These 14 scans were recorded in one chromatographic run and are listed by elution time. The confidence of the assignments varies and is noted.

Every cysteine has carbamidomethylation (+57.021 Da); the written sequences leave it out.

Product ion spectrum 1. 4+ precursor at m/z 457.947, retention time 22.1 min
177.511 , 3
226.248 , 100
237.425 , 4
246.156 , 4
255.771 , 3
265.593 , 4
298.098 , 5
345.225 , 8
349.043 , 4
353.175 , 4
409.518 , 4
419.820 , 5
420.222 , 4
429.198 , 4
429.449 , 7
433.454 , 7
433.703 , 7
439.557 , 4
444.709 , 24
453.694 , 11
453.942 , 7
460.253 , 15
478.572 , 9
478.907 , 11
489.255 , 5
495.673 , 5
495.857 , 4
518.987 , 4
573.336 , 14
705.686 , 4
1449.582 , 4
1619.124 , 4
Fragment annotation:
* 246.156 = y2+
* 298.098 = b2+
* 345.225 = y3+
* 420.222 = y7++
* 433.454 = prec-H3PO4++++
* 433.703 = prec-H3PO4++++ isotope
* 453.694 = prec-NH3++++
* 453.942 = prec-NH3++++ isotope
* 460.253 = y4+
* 495.673 = b8++
* 573.336 = y5+
Proposed peptide: CHGS[+79.9663]PPHHHELDVAR
Conf.: highly likely, 90%

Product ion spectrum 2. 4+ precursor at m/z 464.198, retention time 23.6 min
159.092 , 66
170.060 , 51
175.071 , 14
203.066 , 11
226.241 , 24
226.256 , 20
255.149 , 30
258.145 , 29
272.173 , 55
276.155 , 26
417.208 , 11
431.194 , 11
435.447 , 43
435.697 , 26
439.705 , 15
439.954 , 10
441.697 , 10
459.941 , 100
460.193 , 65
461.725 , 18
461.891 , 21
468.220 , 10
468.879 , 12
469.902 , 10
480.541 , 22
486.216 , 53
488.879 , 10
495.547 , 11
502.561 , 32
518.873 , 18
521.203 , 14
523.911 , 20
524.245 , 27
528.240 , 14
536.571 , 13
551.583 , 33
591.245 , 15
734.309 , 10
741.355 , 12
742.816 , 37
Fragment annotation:
* 159.092 = W immonium
* 258.145 = y2-H2O+
* 272.173 = a2+
* 276.155 = y2+
* 431.194 = y8-NH3++
* 439.705 = y8++
* 459.941 = prec-NH3++++
* 460.193 = prec-NH3++++ isotope
* 468.220 = y9++
* 518.873 = y14+++
* 528.240 = y4+
* 741.355 = y7+
Proposed peptide: WLS[+79.9663]SNNHGHGGVHDEK
Conf.: about even, 50%
Lower-ranked matches: WLSS[+79.9663]NNHGHGGVHDEK, about even, 40%
The peaks do not settle the modification site.

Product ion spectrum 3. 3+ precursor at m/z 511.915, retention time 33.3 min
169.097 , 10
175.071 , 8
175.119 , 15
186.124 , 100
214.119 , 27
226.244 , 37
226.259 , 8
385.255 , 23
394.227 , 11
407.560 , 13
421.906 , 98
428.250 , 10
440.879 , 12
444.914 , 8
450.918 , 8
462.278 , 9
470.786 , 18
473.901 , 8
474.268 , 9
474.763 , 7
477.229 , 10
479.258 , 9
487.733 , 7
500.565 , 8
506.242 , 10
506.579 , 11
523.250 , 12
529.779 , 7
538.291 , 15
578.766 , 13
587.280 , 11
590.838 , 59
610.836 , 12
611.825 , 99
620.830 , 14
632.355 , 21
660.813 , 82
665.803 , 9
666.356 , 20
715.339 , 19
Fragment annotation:
* 175.119 = y1+
* 186.124 = a2+
* 214.119 = b2+
* 385.255 = y3+
* 440.879 = y10+++
* 473.901 = y11+++
* 479.258 = prec-H3PO4+++
* 487.733 = y7++
* 506.242 = prec-NH3+++
* 506.579 = prec-NH3+++ isotope
* 523.250 = y8++
* 538.291 = y9-H3PO4++
* 578.766 = y9-NH3++
* 587.280 = y9++
* 611.825 = y10-H3PO4++
* 660.813 = y10++
Proposed peptide: NVFQAHRES[+79.9663]PIR
Conf.: almost certain, 99%

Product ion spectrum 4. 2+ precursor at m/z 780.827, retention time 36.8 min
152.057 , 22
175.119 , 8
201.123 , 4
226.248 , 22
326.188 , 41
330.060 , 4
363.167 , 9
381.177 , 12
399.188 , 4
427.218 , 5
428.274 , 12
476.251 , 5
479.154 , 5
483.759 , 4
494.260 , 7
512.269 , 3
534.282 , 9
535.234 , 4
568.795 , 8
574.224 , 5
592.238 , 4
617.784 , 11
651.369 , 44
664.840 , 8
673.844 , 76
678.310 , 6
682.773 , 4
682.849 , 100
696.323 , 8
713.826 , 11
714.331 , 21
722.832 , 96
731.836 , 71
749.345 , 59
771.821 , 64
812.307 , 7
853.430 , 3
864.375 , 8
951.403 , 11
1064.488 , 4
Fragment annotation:
* 175.119 = y1+
* 201.123 = a2+
* 326.188 = y6-H3PO4++
* 399.188 = b4-H3PO4+
* 427.218 = y8-H3PO4++
* 428.274 = y3+
* 479.154 = b4-H2O+
* 483.759 = y9-H3PO4++
* 512.269 = b5-H3PO4+
* 534.282 = y10-H3PO4++
* 592.238 = b5-H2O+
* 617.784 = y11-H3PO4++
* 651.369 = y6-H3PO4+
* 714.331 = b7-H3PO4+
* 731.836 = prec-H3PO4++
* 749.345 = y6+
* 771.821 = prec-H2O++
* 812.307 = b7+
* 853.430 = y8-H3PO4+
* 864.375 = y7+
* 951.403 = y8+
* 1064.488 = y9+
Proposed peptide: EVS[+79.9663]TLSDPGS[+79.9663]PRR
Conf.: highly likely, 95%

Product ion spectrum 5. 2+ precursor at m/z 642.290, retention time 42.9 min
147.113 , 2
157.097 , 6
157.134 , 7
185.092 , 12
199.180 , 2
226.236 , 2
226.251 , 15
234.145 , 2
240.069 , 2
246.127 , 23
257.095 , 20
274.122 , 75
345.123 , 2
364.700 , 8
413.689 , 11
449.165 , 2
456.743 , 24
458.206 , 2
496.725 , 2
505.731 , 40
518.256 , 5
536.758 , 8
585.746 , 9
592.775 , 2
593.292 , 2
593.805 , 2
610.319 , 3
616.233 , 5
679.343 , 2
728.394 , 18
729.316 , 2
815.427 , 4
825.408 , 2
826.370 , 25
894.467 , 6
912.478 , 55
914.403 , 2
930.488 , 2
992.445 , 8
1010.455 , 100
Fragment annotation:
* 147.113 = y1+
* 157.097 = int. PS-CO
* 185.092 = int. PS
* 234.145 = y2+
* 246.127 = a2+
* 274.122 = b2+
* 345.123 = int. CPS
* 364.700 = y7-H3PO4++
* 413.689 = y7++
* 456.743 = y9-H3PO4++
* 458.206 = b4+
* 496.725 = y9-H2O++
* 505.731 = y9++
* 518.256 = y5-H3PO4+
* 536.758 = y10-H3PO4++
* 585.746 = y10++
* 610.319 = int. PSPLSQ
* 616.233 = y5+
* 728.394 = y7-H3PO4+
* 729.316 = y6+
* 815.427 = y8-H3PO4+
* 826.370 = y7+
* 912.478 = y9-H3PO4+
* 992.445 = y9-H2O+
* 1010.455 = y9+
Proposed peptide: LCPSPLSQS[+79.9663]SK
Conf.: more likely than not, 65%
Lower-ranked matches: LCPSPLS[+79.9663]QSSK, less likely, 25%; LCPSPLSQSS[+79.9663]K, less likely, 10%
The peaks do not settle the modification site.

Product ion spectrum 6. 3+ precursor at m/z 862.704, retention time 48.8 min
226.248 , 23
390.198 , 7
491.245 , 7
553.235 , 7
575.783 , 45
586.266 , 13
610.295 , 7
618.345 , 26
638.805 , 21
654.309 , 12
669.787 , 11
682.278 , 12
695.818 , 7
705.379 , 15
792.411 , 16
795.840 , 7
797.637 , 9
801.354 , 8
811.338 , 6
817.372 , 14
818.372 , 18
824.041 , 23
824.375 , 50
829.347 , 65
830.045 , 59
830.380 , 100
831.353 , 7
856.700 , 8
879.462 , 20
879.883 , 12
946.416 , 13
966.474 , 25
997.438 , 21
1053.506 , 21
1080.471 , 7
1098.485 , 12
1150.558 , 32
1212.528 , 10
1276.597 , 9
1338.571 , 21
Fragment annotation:
* 553.235 = b6+
* 575.783 = y12++
* 610.295 = y13-H3PO4++
* 618.345 = y6+
* 638.805 = y14-H3PO4++
* 669.787 = b14-H3PO4++
* 682.278 = b7+
* 705.379 = y7+
* 792.411 = y8+
* 801.354 = a8+
* 811.338 = b8-H2O+
* 829.347 = b8+
* 830.045 = prec-H3PO4+++
* 830.380 = prec-H3PO4+++ isotope
* 856.700 = prec-H2O+++
* 966.474 = y10+
* 997.438 = b10+
* 1053.506 = y11+
* 1080.471 = b11-H2O+
* 1098.485 = b11+
* 1150.558 = y12+
* 1212.528 = b12+
* 1276.597 = y14-H3PO4+
* 1338.571 = b14-H3PO4+
Proposed peptide: AGATHDEFPATNGS[+79.9663]PSSSSSPSSSIK
Conf.: almost certain, 99%

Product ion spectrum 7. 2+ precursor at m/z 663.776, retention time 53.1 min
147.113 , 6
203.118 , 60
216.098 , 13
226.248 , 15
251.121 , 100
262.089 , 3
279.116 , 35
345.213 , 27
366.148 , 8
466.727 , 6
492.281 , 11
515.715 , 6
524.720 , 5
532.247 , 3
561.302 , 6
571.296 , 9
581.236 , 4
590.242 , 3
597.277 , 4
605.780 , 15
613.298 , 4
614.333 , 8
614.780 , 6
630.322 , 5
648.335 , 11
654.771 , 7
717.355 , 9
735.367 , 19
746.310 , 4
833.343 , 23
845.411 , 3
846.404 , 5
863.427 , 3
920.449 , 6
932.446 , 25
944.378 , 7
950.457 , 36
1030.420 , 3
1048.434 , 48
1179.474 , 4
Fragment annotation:
* 147.113 = y1+
* 216.098 = int. SQ
* 251.121 = a2+
* 279.116 = b2+
* 345.213 = y3+
* 366.148 = b3+
* 492.281 = y4+
* 515.715 = y9-H2O++
* 524.720 = y9++
* 561.302 = y5-H3PO4+
* 581.236 = b5+
* 590.242 = y10++
* 648.335 = y6-H3PO4+
* 654.771 = prec-H2O++
* 735.367 = y7-H3PO4+
* 746.310 = y6+
* 833.343 = y7+
* 863.427 = y8-H3PO4+
* 944.378 = y8-NH3+
* 950.457 = y9-H3PO4+
* 1030.420 = y9-H2O+
* 1048.434 = y9+
* 1179.474 = y10+
Proposed peptide: FMSQSSS[+79.9663]FPTK
Conf.: highly likely, 85%
Lower-ranked matches: FMSQSS[+79.9663]SFPTK, less likely, 10%
The peaks do not settle the modification site.

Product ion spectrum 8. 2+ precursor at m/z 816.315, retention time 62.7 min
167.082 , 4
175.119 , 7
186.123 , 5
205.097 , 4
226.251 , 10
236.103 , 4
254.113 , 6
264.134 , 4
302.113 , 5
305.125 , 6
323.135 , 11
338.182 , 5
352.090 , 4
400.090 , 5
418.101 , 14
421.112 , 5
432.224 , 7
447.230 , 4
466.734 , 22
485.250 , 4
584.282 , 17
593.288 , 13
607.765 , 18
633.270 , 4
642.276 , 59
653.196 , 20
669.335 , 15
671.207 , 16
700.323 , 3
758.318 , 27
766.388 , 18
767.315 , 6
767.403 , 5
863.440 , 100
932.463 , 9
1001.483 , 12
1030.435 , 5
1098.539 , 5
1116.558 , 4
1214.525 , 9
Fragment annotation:
* 175.119 = y1+
* 338.182 = y2+
* 352.090 = int. SS[+79.9663]P
* 400.090 = b3-H2O+
* 418.101 = b3+
* 432.224 = y7++
* 466.734 = y8-H3PO4++
* 485.250 = y3+
* 607.765 = y10++
* 642.276 = y11-H3PO4++
* 669.335 = y5+
* 671.207 = b6-H3PO4+
* 766.388 = y6+
* 863.440 = y7+
* 932.463 = y8-H3PO4+
* 1030.435 = y8+
* 1214.525 = y10+
Proposed peptide: YSS[+79.9663]PSS[+79.9663]PPPSFYR
Conf.: more likely than not, 80%
Lower-ranked matches: Y[+79.9663]SSPSS[+79.9663]PPPSFYR, less likely, 15%
The peaks do not settle the modification site.

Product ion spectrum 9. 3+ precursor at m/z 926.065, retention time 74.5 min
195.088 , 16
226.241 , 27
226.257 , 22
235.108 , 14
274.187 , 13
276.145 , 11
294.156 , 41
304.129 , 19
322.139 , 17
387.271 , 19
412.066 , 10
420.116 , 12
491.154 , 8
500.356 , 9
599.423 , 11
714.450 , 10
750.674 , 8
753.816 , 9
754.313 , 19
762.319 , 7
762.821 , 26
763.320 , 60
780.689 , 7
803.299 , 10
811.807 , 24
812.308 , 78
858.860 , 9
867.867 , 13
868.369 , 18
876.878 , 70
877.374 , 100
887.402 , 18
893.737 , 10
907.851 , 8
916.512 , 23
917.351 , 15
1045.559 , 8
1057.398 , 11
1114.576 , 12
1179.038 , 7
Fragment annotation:
* 195.088 = b2+
* 235.108 = y2-H3PO4+
* 276.145 = b3-H2O+
* 294.156 = b3+
* 322.139 = y3-H3PO4+
* 420.116 = y3+
* 491.154 = y4+
* 1179.038 = b23++
Proposed peptide: HGVPPPLS[+79.9663]PETDKTTASSSNTTASS[+79.9663]F
Conf.: about even, 40%
Lower-ranked matches: HGVPPPLS[+79.9663]PETDKTTASSSNTTAS[+79.9663]SF, less likely, 10%
The peaks do not settle the modification site.

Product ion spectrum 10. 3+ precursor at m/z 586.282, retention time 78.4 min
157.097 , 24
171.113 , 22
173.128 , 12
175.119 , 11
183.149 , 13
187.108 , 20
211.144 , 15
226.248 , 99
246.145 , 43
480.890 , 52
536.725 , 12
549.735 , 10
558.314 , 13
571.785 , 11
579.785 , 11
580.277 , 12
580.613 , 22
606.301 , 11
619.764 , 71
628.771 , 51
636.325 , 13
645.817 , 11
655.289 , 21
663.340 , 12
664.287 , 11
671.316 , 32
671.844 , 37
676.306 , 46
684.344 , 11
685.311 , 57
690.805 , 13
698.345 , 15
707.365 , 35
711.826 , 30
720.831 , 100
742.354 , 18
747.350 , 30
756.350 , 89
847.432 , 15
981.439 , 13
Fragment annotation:
* 157.097 = int. VG
* 171.113 = int. AV
* 246.145 = y3+
* 549.735 = b9++
* 579.785 = b11-H3PO4++
* 580.277 = prec-H2O+++
* 580.613 = prec-H2O+++ isotope
* 619.764 = b11-H2O++
* 628.771 = b11++
* 636.325 = b12-H3PO4++
* 671.844 = b13-H3PO4++
* 676.306 = b12-H2O++
* 685.311 = b12++
* 707.365 = b14-H3PO4++
* 711.826 = b13-H2O++
* 720.831 = b13++
* 747.350 = b14-H2O++
* 756.350 = b14++
* 847.432 = y10+
Proposed peptide: RSKS[+79.9663]ELEGMASIAAVGA
Conf.: about even, 45%
Lower-ranked matches: RS[+79.9663]KSELEGMASIAAVGA, less likely, 35%; RSKSELEGMAS[+79.9663]IAAVGA, less likely, 10%
The peaks do not settle the modification site.

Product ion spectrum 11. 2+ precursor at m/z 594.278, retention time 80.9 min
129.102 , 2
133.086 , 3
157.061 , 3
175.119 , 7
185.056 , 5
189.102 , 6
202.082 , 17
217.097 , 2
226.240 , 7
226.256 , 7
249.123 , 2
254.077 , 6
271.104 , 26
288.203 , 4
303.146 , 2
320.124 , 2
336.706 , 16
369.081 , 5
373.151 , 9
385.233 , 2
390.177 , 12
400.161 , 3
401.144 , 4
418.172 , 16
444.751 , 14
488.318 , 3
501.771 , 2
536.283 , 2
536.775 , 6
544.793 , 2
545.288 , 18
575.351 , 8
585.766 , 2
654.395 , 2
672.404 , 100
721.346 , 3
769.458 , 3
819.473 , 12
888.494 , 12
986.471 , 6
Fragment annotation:
* 175.119 = y1+
* 185.056 = b2-NH3+
* 202.082 = b2+
* 271.104 = b3-H3PO4+
* 288.203 = y2+
* 336.706 = y6++
* 369.081 = b3+
* 418.172 = b4-H3PO4+
* 444.751 = y8-H3PO4++
* 488.318 = y4+
* 501.771 = y9-H3PO4++
* 545.288 = prec-H3PO4++
* 575.351 = y5+
* 585.766 = prec-NH3++
* 654.395 = y6-H2O+
* 672.404 = y6+
* 819.473 = y7+
* 888.494 = y8-H3PO4+
* 986.471 = y8+
Proposed peptide: SNS[+79.9663]FPSSILR
Conf.: almost certain, 99%

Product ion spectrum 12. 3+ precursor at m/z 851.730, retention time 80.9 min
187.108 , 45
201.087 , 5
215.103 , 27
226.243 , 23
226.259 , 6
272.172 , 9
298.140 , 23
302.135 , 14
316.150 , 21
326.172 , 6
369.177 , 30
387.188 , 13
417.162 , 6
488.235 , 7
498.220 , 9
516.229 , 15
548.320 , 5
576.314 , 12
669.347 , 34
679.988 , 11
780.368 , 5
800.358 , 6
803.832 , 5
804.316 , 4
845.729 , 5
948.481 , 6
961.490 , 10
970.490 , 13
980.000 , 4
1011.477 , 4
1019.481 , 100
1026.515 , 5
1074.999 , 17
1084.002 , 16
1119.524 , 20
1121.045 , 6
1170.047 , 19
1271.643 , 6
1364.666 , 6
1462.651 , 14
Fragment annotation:
* 187.108 = a2+
* 201.087 = int. AE
* 215.103 = b2+
* 272.172 = y2+
* 298.140 = b3-H2O+
* 302.135 = int. TAE
* 316.150 = b3+
* 326.172 = int. PEV
* 369.177 = b4-H2O+
* 387.188 = b4+
* 488.235 = a5+
* 498.220 = b5-H2O+
* 516.229 = b5+
* 576.314 = int. PEVIH
* 669.347 = y5+
* 780.368 = y20+++
* 800.358 = y13++
* 845.729 = prec-H2O+++
* 970.490 = y17-H3PO4++
* 1019.481 = y17++
* 1074.999 = y18-H2O++
* 1084.002 = y18++
* 1119.524 = y19++
* 1170.047 = y20++
* 1364.666 = y12-H3PO4+
* 1462.651 = y12+
Proposed peptide: DVTAEPEVIHPQAQSTT[+79.9663]PNWPR
Conf.: about even, 40%
Lower-ranked matches: DVTAEPEVIHPQAQS[+79.9663]TTPNWPR, less likely, 30%; DVTAEPEVIHPQAQST[+79.9663]TPNWPR, less likely, 15%
The peaks do not settle the modification site.

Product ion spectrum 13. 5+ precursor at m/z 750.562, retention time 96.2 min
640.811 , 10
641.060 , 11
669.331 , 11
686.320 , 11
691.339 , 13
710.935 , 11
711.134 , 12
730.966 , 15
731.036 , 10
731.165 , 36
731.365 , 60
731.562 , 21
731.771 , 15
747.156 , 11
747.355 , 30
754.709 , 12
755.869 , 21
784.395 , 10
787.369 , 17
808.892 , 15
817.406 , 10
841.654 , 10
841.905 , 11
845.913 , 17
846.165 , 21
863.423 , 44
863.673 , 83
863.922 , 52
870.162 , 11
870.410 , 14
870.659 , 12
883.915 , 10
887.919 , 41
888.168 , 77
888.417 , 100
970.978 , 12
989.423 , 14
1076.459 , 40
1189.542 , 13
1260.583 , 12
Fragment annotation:
* 686.320 = y6+
* 730.966 = prec-H3PO4^5
* 731.036 = y20+++
* 731.165 = prec-H3PO4^5 isotope
* 731.365 = prec-H3PO4^5 2nd isotope
* 731.562 = prec-H3PO4^5 3rd isotope
* 747.156 = prec-NH3^5
* 747.355 = y14-NH3++
* 755.869 = y14++
* 787.369 = y7+
* 989.423 = y9+
* 1076.459 = y10+
* 1189.542 = y11+
* 1260.583 = y12+
Proposed peptide: S[+79.9663]IADMIQRPHSAGNRPIAQDIHAISSDTSSEHAR
Conf.: more likely than not, 70%
Lower-ranked matches: SIADMIQRPHS[+79.9663]AGNRPIAQDIHAISSDTSSEHAR, less likely, 20%
The peaks do not settle the modification site.

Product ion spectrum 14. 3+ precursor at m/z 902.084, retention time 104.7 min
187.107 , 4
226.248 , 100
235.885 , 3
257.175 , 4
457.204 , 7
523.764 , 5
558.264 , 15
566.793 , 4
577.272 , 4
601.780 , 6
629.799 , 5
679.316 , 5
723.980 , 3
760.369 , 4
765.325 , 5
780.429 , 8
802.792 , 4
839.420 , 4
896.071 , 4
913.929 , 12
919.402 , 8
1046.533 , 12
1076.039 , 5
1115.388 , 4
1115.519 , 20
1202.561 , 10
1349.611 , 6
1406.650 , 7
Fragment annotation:
* 457.204 = b6-H3PO4+
* 558.264 = y10++
* 577.272 = y5+
* 601.780 = y11++
* 760.369 = y14++
* 765.325 = b8+
* 780.429 = b9-H3PO4+
* 896.071 = prec-H2O+++
* 913.929 = y17++
* 919.402 = y8+
* 1115.519 = y10+
* 1202.561 = y11+
* 1349.611 = y12+
* 1406.650 = y13+
Proposed peptide: SASAGT[+79.9663]PLIYSGLGFSPVNNNNNSSR
Conf.: about even, 45%
Lower-ranked matches: SAS[+79.9663]AGTPLIYSGLGFSPVNNNNNSSR, less likely, 25%; S[+79.9663]ASAGTPLIYSGLGFSPVNNNNNSSR, less likely, 20%
The peaks do not settle the modification site.

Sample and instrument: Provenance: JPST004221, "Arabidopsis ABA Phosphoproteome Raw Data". Source species: Arabidopsis thaliana. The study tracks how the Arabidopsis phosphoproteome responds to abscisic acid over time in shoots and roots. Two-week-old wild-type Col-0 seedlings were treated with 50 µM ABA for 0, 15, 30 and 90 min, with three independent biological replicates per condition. The sample: strain: Col-0; genotype: wild type; material: root; treatment: abscisic acid (ABA); dose: 50 µM; time: 0 min; extract: phosphopeptide enrichment (HAMMOC). Proteins were proteolysed with trypsin. MS instrument: Q Exactive | fragmentation: HCD.